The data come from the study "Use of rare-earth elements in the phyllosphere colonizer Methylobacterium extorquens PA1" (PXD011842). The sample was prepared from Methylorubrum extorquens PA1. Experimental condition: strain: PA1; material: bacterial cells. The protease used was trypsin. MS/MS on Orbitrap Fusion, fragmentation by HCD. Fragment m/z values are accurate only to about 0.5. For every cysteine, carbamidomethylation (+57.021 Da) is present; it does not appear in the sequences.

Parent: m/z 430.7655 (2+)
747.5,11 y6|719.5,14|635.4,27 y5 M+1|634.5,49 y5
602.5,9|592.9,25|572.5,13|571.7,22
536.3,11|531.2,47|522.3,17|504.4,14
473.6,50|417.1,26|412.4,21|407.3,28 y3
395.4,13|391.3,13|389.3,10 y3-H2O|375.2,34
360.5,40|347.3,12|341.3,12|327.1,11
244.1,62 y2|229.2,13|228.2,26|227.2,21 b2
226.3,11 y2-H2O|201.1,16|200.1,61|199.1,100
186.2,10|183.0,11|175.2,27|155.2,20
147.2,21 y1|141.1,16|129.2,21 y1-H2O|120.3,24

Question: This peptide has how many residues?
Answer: The peptide has 7 residues.

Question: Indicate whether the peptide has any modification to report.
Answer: No modifications to list.

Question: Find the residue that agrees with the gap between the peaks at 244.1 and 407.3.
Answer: The observed gap, 163.2, agrees with the residue mass of tyrosine (Y), 163.1.

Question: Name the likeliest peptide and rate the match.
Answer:
* LLINYPK (0.98)